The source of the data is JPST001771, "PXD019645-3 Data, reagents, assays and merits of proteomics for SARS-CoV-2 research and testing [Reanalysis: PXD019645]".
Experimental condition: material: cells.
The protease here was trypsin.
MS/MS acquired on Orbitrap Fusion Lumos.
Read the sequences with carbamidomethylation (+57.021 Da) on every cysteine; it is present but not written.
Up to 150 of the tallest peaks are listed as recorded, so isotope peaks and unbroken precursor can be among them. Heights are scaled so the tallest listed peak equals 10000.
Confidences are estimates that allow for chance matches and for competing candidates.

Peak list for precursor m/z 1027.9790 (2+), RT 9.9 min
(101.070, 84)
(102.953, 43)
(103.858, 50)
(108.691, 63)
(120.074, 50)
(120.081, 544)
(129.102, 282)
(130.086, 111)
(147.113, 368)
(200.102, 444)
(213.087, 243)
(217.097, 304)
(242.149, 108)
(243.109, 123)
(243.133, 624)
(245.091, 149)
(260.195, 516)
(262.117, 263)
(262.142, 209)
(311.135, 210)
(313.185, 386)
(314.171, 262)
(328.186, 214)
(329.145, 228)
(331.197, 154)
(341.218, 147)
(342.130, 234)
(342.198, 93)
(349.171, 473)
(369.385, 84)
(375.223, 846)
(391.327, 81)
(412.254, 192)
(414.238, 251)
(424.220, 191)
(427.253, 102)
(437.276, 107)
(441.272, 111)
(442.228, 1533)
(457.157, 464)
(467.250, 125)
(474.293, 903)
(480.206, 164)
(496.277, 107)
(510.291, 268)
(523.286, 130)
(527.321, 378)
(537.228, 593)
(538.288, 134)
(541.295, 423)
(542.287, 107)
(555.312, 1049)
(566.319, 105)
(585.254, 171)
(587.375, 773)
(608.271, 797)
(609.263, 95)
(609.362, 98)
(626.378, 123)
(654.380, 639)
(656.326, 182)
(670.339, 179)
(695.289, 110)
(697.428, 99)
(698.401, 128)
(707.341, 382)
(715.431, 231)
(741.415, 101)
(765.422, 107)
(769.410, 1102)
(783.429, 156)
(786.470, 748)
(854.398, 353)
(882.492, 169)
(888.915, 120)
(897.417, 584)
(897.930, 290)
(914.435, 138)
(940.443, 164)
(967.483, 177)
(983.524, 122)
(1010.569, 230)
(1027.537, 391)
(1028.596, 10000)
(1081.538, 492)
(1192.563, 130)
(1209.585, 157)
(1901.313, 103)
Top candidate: FNPDEDKQNLFVAGMSDK
Estimated probability: 99%
Precursor error: +0.9 ppm
Bonds covered: 12 of 17
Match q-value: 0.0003
Precursor neutral mass: 2053.943 Da
Order not fixed by the main ion series: F1-N2, P3-K7
Matched peaks:
y(6)	608.271
y(5)	537.228
b(16)^2+	897.417
imm(F)	120.081
y(10)	1081.538
y(3)	349.171
internal PDED	457.157
y(7)	707.341
y(1)	147.113
y(8)	854.398
y(1)-18	129.102
b(2)	262.117
internal PDE	342.130
y(2)	262.142
y(9)	967.483
internal PDEDK	585.254
y(4)	480.206
y(11)	1209.585
b(2)-17	245.091
y(11)-17	1192.563
b(16)-17^2+	888.915
y(1)-17	130.086
imm(Q)	101.070